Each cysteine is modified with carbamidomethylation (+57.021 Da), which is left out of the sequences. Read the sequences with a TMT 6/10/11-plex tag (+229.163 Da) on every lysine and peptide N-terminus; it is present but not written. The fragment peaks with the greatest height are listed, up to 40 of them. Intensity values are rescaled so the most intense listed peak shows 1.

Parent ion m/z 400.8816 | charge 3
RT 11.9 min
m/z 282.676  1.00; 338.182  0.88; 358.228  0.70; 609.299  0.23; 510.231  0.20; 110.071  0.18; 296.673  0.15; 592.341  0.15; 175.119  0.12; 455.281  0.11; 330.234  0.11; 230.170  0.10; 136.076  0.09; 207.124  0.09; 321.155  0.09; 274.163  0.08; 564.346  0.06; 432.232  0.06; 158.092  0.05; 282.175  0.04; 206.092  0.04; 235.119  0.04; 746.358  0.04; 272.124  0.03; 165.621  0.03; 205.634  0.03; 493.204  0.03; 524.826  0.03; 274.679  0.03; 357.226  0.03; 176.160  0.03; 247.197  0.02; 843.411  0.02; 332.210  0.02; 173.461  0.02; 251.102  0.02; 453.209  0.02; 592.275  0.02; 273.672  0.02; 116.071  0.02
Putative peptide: QPHVGDYR (confidence 99%)
PTMs: only the fixed ones
Molecular formula: C50[13C]4H82N15[15N]O15
Backbone bonds with an ion: 7 of 7
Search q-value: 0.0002
Protein's organism: Homo sapiens
Measured neutral mass: 1199.623 Da
Residues whose order the peaks leave open: none
What each peak is: 338.182 (y2) | 358.228 (b1) | 609.299 (y5) | 510.231 (y4) | 110.071 (imm. H) | 296.673 (b3++) | 592.341 (b3) | 175.119 (y1) | 455.281 (b2) | 330.234 (a1) | 230.170 (cleaved tag) | 136.076 (imm. Y) | 207.124 (internal PH-CO) | 321.155 (y2-NH3) | 564.346 (a3) | 432.232 (b6++) | 158.092 (y1-NH3) | 235.119 (internal PH) | 746.358 (y6) | 272.124 (internal VGD) | 493.204 (y4-NH3) | 843.411 (y7) | 453.209 (y3) | 592.275 (y5-NH3)

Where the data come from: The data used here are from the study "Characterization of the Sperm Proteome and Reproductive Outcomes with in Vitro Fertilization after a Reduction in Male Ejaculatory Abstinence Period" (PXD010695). Sample: Homo sapiens. Conditions of this sample: material: sperm from semen; clinical group: normal. Digestion was done with trypsin. Instrument: Orbitrap Fusion; fragmentation: HCD.